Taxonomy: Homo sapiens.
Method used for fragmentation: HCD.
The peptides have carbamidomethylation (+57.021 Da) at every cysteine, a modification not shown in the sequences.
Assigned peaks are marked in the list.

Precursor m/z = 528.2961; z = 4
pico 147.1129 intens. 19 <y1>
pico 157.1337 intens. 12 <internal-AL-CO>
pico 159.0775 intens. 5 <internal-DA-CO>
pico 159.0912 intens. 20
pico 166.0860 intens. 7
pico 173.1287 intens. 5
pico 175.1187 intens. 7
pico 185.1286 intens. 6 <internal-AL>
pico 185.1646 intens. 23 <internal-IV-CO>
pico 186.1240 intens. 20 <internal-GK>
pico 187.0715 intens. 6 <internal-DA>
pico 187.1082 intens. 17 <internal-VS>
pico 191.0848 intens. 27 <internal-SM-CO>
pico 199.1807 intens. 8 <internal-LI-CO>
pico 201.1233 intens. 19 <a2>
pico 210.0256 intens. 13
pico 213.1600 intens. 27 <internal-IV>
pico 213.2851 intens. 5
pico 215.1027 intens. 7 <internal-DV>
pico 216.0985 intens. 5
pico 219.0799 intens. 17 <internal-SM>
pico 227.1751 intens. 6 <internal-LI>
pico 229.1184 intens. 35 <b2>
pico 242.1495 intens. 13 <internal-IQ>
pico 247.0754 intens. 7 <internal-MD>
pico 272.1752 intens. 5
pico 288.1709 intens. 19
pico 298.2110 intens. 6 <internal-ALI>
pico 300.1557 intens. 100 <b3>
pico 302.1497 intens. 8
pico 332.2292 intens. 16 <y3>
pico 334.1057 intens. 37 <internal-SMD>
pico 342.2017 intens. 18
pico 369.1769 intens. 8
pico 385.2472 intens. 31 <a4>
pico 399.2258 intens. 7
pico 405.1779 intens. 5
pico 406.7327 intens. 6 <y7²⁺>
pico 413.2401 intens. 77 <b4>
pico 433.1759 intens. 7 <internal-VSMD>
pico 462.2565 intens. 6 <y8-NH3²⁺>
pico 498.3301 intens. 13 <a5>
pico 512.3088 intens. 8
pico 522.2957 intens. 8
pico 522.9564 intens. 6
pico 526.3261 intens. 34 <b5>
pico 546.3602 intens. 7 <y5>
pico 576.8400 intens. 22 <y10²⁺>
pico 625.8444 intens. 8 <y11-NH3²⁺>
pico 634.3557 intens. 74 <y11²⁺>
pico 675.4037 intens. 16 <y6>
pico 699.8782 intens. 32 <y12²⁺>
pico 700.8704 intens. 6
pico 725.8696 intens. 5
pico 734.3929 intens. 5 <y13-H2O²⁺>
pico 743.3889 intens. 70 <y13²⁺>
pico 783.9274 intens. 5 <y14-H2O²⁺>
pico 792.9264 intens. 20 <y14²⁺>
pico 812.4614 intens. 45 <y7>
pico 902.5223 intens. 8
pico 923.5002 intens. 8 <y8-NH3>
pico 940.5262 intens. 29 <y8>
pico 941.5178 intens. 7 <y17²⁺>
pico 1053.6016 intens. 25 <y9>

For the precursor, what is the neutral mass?
With 1.00728 as the proton mass, (m/z − 1.00728) × 4 = 2109.155 Da.

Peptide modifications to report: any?
No, none.

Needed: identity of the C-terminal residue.
Residue: lysine (K).

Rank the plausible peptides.
LDALIVSMDVIQHETIGKK
Reliability: 99%

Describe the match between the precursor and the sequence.
Referenced to the computed m/z of 528.2949, the error is +2.3 ppm.